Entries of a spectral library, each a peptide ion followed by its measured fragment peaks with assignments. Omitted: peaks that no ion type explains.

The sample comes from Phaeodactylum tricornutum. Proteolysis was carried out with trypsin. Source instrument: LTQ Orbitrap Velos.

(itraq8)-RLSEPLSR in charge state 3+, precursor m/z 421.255
- 102.0550 14 [imm(E)]
- 112.0870 12 [imm(R-17)]
- 175.1190 64 [y1]
- 231.1580 26 [b1(2+)]
- 236.6470 21 [y4(2+)]
- 245.1250 16 [y2-17]
- 395.7370 70 [b4(2+)]
- 415.2510 42 [precursor-18(3+)]
- 444.2630 52 [b5(2+)]
- 472.2880 100 [y4]
- 500.8060 42 [b6(2+)]
- 544.3230 15 [b7(2+)]
- 601.3270 13 [y5]
- 688.3600 19 [y6]
- 801.4480 13 [y7]
P(correct): 99%

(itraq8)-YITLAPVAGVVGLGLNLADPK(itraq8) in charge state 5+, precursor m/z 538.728
- 169.1330 6 [internal-PV-28]
- 197.1290 6 [internal-PV]
- 200.1390 6 [internal-LN-28]
- 228.1350 13 [internal-LN]
- 268.1660 8 [internal-APV]
- 274.6880 79 [y2(2+)]
- 285.1560 9 [internal-GLN]
- 305.2090 6 [tag ion]
- 325.1870 9 [internal-PVAG]
- 332.2010 14 [y3(2+)]
- 424.2560 8 [y5(2+)]
- 451.3140 26 [y1]
- 468.2730 24 [b1]
- 523.3240 7 [internal-PVAGVV]
- 548.3680 100 [y2]
- 581.3570 18 [b2]
- 651.3850 4 [y10(2+)]
- 663.3950 22 [y3]
- 664.3950 28 [b3-18]
- 682.4040 20 [b3]
- 734.4340 14 [y4]
- 750.4510 6 [y12(2+)]
- 795.4880 16 [b4]
- 866.5260 33 [b5]
- 961.5550 4 [y6]
- 1190.7050 9 [b9]
P(correct): 99%

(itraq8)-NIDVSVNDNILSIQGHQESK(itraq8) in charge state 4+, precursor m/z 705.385
- 230.0770 9 [internal-ND]
- 305.2100 9 [tag ion]
- 344.1200 10 [internal-NDN]
- 419.2520 8 [b1]
- 451.3140 23 [y1]
- 532.3330 11 [b2]
- 538.3470 8 [y2]
- 559.2970 7 [y7(2+)]
- 615.8380 14 [y8(2+)]
- 647.3620 34 [b3]
- 659.3540 50 [y9(2+)]
- 701.1310 8 [precursor-17(4+)]
- 701.3840 7 [precursor-17(4+) isotope]
- 715.8950 100 [y10(2+)]
- 746.4310 24 [b4]
- 772.4400 13 [y11(2+)]
- 795.4520 7 [y4]
- 815.4600 20 [b5-18]
- 829.4620 12 [y12(2+)]
- 833.4620 23 [b5]
- 878.4630 7 [y13-17(2+)]
- 886.9750 11 [y13(2+)]
- 932.5290 14 [b6]
- 935.4810 10 [y14-17(2+)]
- 943.9930 22 [y14(2+)]
- 1275.6390 14 [b9]
P(correct): 99%

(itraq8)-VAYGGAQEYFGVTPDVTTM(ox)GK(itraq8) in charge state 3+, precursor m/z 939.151
- 136.0760 74 [imm(Y)]
- 201.1230 10 [internal-VT]
- 213.0870 19 [internal-PD]
- 258.1080 12 [internal-QE]
- 258.1450 14 [internal-GVT]
- 305.2100 8 [tag ion]
- 312.1540 12 [internal-PDV]
- 314.1350 11 [internal-TPD]
- 368.1610 8 [internal-YFG]
- 404.2770 41 [b1]
- 475.3160 26 [b2]
- 508.3370 32 [y2]
- 584.8120 41 [y8(2+)]
- 635.3340 17 [y9(2+)]
- 638.3770 26 [b3]
- 655.3730 12 [y3]
- 692.4180 11 [y4-64]
- 695.4000 9 [b4]
- 752.4200 20 [b5]
- 756.4190 21 [y4]
- 793.4680 13 [y5-64]
- 823.4580 38 [b6]
- 857.4670 32 [y5]
- 951.5170 30 [b7]
- 956.5350 10 [y6]
- 1080.5590 100 [b8]
- 1104.6160 50 [y8-64]
- 1168.6140 79 [y8]
- 1205.6650 16 [y9-64]
- 1243.6210 47 [b9]
- 1269.6541 23 [y9]
- 1390.6880 13 [b10]
- 1447.7140 31 [b11]
- 1546.7720 12 [b12]
P(correct): 99%

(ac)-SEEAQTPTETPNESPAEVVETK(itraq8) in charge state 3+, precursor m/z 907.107
- 141.1010 18 [internal-PA-28]
- 169.0970 24 [internal-PA]
- 212.1040 15 [internal-PN]
- 241.0820 43 [b2-18]
- 259.0930 35 [b2]
- 298.1400 45 [internal-PAE]
- 388.1350 92 [b3]
- 397.2040 18 [internal-PAEV]
- 429.1980 27 [internal-TPTE]
- 451.3110 53 [y1]
- 459.1740 60 [b4]
- 552.3620 64 [y2]
- 588.8450 18 [y8(2+)]
- 681.4050 73 [y3]
- 688.2780 37 [b6]
- 780.4730 100 [y4]
- 802.4180 16 [y12(2+)]
- 879.5410 39 [y5]
- 1016.5090 15 [y16(2+)]
- 1098.4640 30 [b10-18]
- 1176.6660 63 [y8]
- 1263.7170 14 [y9]
- 1603.8530 16 [y12]
P(correct): 99%